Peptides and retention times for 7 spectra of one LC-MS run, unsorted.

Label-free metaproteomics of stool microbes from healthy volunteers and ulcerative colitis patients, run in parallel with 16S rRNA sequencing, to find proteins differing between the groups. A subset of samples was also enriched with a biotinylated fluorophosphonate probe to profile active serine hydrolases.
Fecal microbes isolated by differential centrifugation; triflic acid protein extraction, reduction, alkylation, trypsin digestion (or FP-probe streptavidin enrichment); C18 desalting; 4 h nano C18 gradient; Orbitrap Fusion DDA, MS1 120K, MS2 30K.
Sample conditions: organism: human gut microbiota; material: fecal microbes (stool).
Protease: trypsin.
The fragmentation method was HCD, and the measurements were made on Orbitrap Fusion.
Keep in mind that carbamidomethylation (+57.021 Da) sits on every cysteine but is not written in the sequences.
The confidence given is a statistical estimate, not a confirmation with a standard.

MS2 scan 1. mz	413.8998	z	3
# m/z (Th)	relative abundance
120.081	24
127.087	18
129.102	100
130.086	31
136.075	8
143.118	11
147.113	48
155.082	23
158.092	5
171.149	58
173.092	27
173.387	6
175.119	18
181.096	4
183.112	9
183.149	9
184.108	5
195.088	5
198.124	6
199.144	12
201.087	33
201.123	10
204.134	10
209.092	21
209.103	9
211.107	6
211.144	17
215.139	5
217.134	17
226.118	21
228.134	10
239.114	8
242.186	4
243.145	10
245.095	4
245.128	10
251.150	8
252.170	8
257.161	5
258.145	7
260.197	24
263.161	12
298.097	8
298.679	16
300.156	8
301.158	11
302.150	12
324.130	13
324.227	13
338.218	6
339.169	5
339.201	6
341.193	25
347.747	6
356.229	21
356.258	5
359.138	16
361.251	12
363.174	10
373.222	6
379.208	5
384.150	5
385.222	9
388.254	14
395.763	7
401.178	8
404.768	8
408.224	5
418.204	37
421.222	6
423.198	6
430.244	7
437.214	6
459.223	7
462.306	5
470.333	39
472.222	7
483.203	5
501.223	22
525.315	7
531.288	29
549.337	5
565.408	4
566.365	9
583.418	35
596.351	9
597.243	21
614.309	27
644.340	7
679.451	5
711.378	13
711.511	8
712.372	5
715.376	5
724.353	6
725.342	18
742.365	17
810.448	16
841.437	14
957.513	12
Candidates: {"KGPFVDAHLQK": "very high, 99%"}
Marked peaks: imm. F 120.081, y1-H2O 129.102, y1-NH3 130.086, y1 147.113, y2-H2O 257.161, y2-NH3 258.145, y4++ 263.161, y5++ 298.679, y3 388.254, precursor-NH3+++ 408.224, b8-NH3++ 418.204, b4 430.244, y4 525.315, y5 596.351, b6 644.340, y6 711.378, b7 715.376, y7 810.448, y8 957.513
RT (min): 25.8

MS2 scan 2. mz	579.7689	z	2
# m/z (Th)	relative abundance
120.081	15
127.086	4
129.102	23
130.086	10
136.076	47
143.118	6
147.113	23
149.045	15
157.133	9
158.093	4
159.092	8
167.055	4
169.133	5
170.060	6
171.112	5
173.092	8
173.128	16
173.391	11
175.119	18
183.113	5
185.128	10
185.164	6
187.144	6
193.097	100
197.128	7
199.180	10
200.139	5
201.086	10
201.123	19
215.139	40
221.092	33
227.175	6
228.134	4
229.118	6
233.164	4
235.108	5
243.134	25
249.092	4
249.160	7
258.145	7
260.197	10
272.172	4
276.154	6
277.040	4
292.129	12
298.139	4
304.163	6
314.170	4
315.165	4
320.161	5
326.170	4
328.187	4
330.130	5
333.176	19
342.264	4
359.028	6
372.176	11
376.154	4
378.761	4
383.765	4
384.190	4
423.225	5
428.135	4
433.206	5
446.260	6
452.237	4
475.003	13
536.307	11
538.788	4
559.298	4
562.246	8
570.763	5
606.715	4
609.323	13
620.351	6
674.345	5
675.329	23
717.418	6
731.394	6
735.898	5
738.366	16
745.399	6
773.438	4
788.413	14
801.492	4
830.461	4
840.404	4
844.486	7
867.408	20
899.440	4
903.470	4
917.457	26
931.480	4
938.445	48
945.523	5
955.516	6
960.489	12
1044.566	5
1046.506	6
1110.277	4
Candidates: {"GYAEEYLGEK": "very high, 99%"}
Marked peaks: y1-H2O 129.102, y1-NH3 130.086, imm. Y 136.076, y1 147.113, a2 193.097, b2 221.092, y2-H2O 258.145, y2 276.154, b3 292.129, y3-H2O 315.165, int AEE 330.130, y3 333.176, y4 446.260, precursor-H2O++ 570.763, y5 609.323, y6 738.366, y7 867.408, y8 938.445
RT (min): 69.5

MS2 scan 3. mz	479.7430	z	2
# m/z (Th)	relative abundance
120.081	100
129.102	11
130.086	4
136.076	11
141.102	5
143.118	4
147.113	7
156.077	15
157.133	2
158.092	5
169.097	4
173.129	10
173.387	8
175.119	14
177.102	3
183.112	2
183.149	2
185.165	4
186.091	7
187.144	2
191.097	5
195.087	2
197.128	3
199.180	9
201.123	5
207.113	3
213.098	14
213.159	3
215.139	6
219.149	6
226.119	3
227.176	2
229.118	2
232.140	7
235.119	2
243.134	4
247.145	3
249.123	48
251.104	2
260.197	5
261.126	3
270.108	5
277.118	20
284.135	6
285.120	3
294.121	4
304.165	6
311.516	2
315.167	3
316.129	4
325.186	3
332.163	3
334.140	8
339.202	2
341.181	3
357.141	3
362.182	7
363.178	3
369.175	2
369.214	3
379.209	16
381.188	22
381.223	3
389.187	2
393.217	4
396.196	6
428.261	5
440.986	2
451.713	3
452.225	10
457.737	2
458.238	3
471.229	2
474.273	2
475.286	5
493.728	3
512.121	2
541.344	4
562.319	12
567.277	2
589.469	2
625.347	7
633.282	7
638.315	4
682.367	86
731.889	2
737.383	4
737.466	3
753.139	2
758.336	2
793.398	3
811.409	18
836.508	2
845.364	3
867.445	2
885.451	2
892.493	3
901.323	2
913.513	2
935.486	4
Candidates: {"FEGFVFGR": "very high, 99%"}
Marked peaks: imm. F 120.081, y1-NH3 158.092, y1 175.119, int FV-CO 219.149, y2 232.140, int FV 247.145, a2 249.123, b2 277.118, int GFV 304.165, b3-H2O 316.129, b3 334.140, y3-NH3 362.182, y3 379.209, precursor-NH3++ 471.229, y5 625.347, y6 682.367, y7-H2O 793.398, y7 811.409
RT (min): 117.9

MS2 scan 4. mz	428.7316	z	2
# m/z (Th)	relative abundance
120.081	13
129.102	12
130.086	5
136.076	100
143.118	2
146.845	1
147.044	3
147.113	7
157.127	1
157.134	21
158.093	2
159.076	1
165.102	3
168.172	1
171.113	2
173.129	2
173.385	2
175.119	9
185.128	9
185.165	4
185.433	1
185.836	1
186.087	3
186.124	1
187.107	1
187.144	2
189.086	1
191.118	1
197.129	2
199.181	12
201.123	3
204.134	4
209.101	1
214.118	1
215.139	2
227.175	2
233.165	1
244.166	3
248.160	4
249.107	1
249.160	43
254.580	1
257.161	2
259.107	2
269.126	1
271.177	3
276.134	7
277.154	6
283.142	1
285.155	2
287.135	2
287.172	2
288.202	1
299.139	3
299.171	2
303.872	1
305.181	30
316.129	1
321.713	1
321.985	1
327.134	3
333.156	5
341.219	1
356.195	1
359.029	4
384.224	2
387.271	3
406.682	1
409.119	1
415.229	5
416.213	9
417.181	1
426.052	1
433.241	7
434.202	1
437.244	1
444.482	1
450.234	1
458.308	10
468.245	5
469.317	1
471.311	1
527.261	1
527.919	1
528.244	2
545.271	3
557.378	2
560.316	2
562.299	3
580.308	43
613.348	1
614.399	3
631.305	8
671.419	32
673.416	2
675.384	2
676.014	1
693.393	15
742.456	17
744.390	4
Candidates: {"YLFQGTK": "very high, 99%"}
Marked peaks: imm. F 120.081, y1-H2O 129.102, y1-NH3 130.086, imm. Y 136.076, y1 147.113, int QG-CO 158.093, int GT 159.076, int QG 186.087, y2 248.160, a2 249.160, int QGT-H2O 269.126, int FQ 276.134, b2 277.154, int QGT 287.135, y3-H2O 287.172, y3 305.181, int FQG 333.156, y4-H2O 415.229, y4-NH3 416.213, y4 433.241, int FQGT 434.202, y5-H2O 562.299, y5 580.308, y6-H2O 675.384, y6 693.393
Likely interfering peptide: LAGGVAVIR (2+, m/z 428.27): y1 175.119, b2 185.128, y2 288.202, b4 299.171, y3 387.271, y4 458.308, y5 557.378, y6 614.399, y7 671.419, y8 742.456
RT (min): 45.0

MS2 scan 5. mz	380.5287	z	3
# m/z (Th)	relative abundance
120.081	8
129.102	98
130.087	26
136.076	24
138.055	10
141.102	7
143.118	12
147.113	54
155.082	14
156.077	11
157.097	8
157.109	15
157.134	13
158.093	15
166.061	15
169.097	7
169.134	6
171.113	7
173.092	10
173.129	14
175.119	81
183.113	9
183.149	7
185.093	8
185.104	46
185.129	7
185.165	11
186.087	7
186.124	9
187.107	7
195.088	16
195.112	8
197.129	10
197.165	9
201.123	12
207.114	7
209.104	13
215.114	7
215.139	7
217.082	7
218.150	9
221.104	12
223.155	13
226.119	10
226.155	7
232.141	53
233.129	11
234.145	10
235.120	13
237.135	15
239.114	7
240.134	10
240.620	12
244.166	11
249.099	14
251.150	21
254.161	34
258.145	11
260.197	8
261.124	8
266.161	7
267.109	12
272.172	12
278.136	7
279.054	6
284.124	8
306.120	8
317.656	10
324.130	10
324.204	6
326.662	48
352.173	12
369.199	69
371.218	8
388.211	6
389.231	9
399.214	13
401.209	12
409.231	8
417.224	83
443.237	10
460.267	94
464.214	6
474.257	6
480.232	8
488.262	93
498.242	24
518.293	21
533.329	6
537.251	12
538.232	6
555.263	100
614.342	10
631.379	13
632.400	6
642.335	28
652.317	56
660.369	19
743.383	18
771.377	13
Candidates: {"RPYAPGEHGR": "very high, 99%"}
Marked peaks: imm. Y 136.076, int AP-CO 141.102, int PG 155.082, y1-H2O 157.109, y1-NH3 158.093, int AP 169.097, y1 175.119, y3++ 185.104, int HG 195.088, y2-NH3 215.114, int APG 226.119, y2 232.141, int PY-CO 233.129, b2-NH3 237.135, int EH-CO 239.114, y4-H2O++ 240.620, int EH-H2O 249.099, b2 254.161, int PY 261.124, int EH 267.109, y5++ 278.136, int PGE 284.124, int GEH-H2O 306.120, y6-H2O++ 317.656, int GEH 324.130, y6++ 326.662, y3-NH3 352.173, y3 369.199, a3 389.231, b3-H2O 399.214, b3 417.224, a4 460.267, y4-H2O 480.232, b4 488.262, y4 498.242, y5-H2O 537.251, y5-NH3 538.232, y5 555.263, a6 614.342, b6 642.335, y6 652.317, a7 743.383, b7 771.377
RT (min): 4.2

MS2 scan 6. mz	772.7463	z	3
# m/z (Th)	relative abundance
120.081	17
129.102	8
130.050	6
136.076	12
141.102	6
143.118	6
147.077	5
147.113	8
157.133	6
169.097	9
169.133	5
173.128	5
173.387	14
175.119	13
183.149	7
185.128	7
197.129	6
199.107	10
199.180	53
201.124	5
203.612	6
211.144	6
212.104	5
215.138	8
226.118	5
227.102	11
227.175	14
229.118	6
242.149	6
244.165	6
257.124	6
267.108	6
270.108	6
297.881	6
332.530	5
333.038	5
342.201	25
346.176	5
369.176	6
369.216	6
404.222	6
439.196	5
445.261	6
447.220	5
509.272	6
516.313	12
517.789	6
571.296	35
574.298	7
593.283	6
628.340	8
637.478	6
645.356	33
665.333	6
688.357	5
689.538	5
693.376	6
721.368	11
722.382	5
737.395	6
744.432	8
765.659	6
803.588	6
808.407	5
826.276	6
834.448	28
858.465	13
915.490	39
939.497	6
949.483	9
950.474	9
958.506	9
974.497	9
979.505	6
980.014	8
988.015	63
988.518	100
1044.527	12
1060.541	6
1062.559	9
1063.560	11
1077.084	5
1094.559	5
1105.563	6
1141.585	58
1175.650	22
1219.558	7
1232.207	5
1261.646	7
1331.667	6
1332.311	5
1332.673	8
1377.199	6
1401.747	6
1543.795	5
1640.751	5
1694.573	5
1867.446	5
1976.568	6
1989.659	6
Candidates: {"LLDPPLHEFLPEGNVEEIVR": "very high, 99%"}
Marked peaks: imm. F 120.081, y1 175.119, int PL-CO 183.149, int PE-CO 199.107, a2 199.180, int LD-CO 201.124, int PL 211.144, int PE 227.102, b2 227.175, int LD 229.118, int HE 267.108, b3 342.201, y4 516.313, y10++ 571.296, int PPLHE 574.298, y5 645.356, int PPLHEF 721.368, int PLHEFL 737.395, y6 744.432, y7 858.465, b8 915.490, y16++ 939.497, y17-NH3++ 979.505, y17-NH3++ isotope 980.014, y17++ 988.015, y17++ isotope 988.518, y9 1044.527, b9 1062.559, b9 isotope 1063.560, y10 1141.585, b10 1175.650, b12 1401.747
RT (min): 173.4

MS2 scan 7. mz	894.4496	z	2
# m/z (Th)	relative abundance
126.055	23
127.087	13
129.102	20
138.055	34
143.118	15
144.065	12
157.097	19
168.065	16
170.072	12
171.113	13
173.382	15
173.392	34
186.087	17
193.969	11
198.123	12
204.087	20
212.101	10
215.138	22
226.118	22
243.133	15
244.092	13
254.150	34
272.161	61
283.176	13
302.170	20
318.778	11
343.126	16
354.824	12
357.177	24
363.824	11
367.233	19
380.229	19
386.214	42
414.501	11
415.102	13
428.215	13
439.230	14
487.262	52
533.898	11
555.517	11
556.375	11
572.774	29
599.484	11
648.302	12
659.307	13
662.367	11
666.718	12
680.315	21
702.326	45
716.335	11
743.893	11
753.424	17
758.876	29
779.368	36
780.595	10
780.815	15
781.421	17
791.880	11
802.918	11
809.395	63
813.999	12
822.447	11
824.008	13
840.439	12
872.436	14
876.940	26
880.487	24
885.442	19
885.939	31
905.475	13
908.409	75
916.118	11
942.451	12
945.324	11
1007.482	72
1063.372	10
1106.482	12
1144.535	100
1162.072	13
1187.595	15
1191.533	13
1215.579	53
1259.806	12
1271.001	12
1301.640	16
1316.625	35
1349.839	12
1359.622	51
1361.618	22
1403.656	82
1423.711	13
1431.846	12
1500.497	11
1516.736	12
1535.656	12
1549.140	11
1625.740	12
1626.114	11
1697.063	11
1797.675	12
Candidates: {"GITISTAHVEYETPNR": "very high, 99%"}
Marked peaks: a2 143.118, b2 171.113, int PN 212.101, int IT 215.138, b3-H2O 254.150, b3 272.161, int TIS 302.170, b4-H2O 367.233, y3 386.214, y4 487.262, y9++ 572.774, y12++ 702.326, a8 753.424, y13++ 758.876, y6 779.368, b8 781.421, y14++ 809.395, b9 880.487, precursor-H2O++ 885.442, precursor-NH3++ 885.939, y7 908.409, y8 1007.482, y9 1144.535, y10 1215.579, b12 1301.640, y11 1316.625, y12 1403.656, y13 1516.736
RT (min): 76.9